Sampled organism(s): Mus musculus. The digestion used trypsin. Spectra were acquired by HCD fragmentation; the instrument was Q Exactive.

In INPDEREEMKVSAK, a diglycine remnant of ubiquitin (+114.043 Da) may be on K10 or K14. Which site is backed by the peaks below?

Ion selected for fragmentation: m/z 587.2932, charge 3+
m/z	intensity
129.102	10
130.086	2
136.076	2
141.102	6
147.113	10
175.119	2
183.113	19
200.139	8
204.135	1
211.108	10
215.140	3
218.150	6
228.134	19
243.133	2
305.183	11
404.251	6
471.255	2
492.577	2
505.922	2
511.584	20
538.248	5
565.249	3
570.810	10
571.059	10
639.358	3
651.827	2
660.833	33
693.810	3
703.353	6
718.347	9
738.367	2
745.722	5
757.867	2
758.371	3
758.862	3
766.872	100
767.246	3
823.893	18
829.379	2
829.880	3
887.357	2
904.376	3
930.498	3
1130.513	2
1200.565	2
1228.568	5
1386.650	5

There is a fit between y_1 at 147.113, y_2 at 218.150 and y_3 at 305.183 and K10, and none between y_1 at 147.113, y_2 at 218.150 and y_3 at 305.183 and K14. The peptide is INPDEREEMK(gg)VSAK, with the modification on K10.

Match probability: 99%
Explained peaks:
147.11  y_1
218.15  y_2
305.18  y_3
404.25  y_4
660.83  y_10²⁺
718.35  y_11²⁺
766.87  y_12²⁺
511.58  y_12³⁺
823.89  y_13²⁺
228.13  b_2
129.10  y_1-H2O
130.09  y_1-NH3
651.83  y_10-H2O²⁺
757.87  y_12-H2O²⁺
211.11  b_2-NH3
200.14  a_2
758.37  y_12-H2O²⁺+i